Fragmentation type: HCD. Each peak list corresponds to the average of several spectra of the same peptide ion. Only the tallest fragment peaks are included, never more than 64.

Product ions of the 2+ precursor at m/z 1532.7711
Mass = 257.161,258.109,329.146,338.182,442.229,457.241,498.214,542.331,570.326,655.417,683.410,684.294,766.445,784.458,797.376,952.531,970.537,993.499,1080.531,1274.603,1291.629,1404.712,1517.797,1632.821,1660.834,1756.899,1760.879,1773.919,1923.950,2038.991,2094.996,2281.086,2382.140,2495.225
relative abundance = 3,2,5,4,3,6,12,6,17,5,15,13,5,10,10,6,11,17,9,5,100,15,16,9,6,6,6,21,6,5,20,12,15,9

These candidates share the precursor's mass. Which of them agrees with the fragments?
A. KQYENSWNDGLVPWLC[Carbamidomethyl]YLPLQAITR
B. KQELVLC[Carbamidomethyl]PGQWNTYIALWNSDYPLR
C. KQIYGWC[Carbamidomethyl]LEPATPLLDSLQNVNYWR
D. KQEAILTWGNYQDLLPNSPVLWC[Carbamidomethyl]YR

It is D, KQEAILTWGNYQDLLPNSPVLWC[Carbamidomethyl]YR.

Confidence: 99%
Ion assignments: 257.161 [b2] | 258.109 [internal QE] | 329.146 [internal QEA] | 338.182 [y2] | 442.229 [internal QEAI] | 457.241 [b4] | 498.214 [y3] | 542.331 [a5] | 570.326 [b5] | 655.417 [a6] | 683.410 [b6] | 684.294 [y4] | 766.445 [b7-H2O] | 784.458 [b7] | 797.376 [y5] | 952.531 [b8-H2O] | 970.537 [b8] | 993.499 [y7] | 1080.531 [y8] | 1274.603 [y10-NH3] | 1291.629 [y10] | 1404.712 [y11] | 1517.797 [y12] | 1632.821 [y13] | 1660.834 [b14] | 1756.899 [b15-NH3] | 1760.879 [y14] | 1773.919 [b15] | 1923.950 [y15] | 2094.996 [y17] | 2281.086 [y18] | 2382.140 [y19] | 2495.225 [y20]